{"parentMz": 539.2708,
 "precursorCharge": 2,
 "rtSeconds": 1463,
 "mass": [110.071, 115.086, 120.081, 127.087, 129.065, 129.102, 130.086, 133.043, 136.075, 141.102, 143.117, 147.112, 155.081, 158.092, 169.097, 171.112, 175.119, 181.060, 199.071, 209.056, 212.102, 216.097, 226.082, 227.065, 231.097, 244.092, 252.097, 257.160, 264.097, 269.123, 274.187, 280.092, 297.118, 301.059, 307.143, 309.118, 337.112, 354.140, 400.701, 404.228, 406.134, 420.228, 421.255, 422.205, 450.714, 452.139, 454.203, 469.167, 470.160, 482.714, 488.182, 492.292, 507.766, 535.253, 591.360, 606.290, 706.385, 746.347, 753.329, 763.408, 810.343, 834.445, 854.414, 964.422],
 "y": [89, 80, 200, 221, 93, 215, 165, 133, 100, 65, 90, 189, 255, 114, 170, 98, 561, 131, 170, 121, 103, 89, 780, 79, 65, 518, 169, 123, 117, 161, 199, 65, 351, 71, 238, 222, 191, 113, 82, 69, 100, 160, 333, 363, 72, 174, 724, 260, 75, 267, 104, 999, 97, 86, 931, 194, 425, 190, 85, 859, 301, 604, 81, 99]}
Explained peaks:
- 120.08: imm F
- 129.07: int AG
- 143.12: int VA-CO
- 158.09: y1-NH3
- 171.11: int VA
- 175.12: y1
- 216.10: a2
- 226.08: b2-H2O
- 227.07: b2-NH3
- 244.09: b2
- 257.16: y2-NH3
- 274.19: y2
- 297.12: b3-H2O
- 354.14: b4-H2O
- 404.23: y3-NH3
- 421.26: y3
- 469.17: b5-H2O
- 492.29: y4
- 591.36: y5
- 706.39: y6
- 763.41: y7
- 834.45: y8
Candidate peptides:
  ENAGDVAFVR | 0.99
Modifications: none; Chemical formula: C46H72N14O16; Theoretical neutral mass: 1076.5251 Da; Precursor error: +1.8 ppm; Intensity explained: 54%; Bonds covered: 8 of 9; Protein match: Melanotransferrin (MELTF, P08582); Taxon: Homo sapiens

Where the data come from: Organism of origin: Homo sapiens. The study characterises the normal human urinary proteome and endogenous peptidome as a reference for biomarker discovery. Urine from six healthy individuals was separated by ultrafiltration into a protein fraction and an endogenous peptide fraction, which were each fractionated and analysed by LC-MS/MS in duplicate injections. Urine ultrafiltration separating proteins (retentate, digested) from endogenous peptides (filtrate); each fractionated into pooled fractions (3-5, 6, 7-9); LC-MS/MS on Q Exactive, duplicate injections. These are HCD spectra.